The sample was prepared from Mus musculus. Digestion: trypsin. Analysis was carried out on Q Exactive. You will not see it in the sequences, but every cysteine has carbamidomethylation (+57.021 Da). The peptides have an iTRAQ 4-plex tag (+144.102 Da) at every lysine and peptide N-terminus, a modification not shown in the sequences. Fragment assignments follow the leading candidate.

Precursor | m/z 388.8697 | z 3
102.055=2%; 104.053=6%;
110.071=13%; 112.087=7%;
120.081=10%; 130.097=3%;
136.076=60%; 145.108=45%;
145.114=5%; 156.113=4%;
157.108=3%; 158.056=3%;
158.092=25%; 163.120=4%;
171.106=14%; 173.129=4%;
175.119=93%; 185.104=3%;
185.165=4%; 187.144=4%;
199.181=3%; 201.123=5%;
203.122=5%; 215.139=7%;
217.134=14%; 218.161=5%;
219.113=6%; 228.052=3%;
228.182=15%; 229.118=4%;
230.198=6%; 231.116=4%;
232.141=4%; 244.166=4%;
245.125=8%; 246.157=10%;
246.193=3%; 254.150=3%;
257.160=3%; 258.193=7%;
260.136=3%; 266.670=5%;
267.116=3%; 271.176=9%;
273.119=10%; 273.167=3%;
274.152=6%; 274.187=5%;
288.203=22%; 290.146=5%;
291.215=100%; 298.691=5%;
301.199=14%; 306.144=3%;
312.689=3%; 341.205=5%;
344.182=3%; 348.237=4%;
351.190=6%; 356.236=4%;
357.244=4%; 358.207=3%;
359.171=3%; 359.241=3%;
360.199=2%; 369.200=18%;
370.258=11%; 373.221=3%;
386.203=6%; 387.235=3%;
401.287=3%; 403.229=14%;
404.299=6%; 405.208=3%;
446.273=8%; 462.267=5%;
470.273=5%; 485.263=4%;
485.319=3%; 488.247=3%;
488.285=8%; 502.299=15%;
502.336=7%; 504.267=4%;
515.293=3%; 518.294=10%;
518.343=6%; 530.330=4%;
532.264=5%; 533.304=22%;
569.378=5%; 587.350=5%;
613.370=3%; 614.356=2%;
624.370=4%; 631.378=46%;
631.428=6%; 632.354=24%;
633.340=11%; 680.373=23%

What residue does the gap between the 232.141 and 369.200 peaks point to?
For a gap of 137.059, the match is histidine (H), with residue mass 137.059.

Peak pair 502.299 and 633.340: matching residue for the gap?
Taking the difference yields 131.041, in agreement with methionine (M), residue mass 131.040.

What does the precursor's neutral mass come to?
Result 1163.587 Da; calc: (m/z − 1.00728) × 3.

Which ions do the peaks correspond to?
175.12 (y1 +R), 290.15 (y2 +D), 403.23 (y3 +L), 502.30 (y4 +V), 633.34 (y5 +M), 232.14 (b1 +S), 369.20 (b2 +H), 185.10 (b2^2+), 532.26 (b3 +Y), 157.11 (y1-18), 158.09 (y1-17), 273.12 (y2-17), 386.20 (y3-17), 351.19 (b2-18), 341.21 (a2), 504.27 (a3), 104.05 (Imm-M), 110.07 (Imm-H), 112.09 (Imm-R-17), 136.08 (Imm-Y), 145.11 (intact tag)

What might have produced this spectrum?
{"SHYMVLDR": "99%"}

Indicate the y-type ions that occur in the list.
y1, y2, y3, y4 and y5.

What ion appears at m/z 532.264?
m/z 532.264: b3, the first 3 residues (SHY), charge 1+.

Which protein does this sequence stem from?
Uncharacterized protein C16orf96 homolog (E9QMW4), residues 779 to 786 (other genes whose proteins hold it: 1).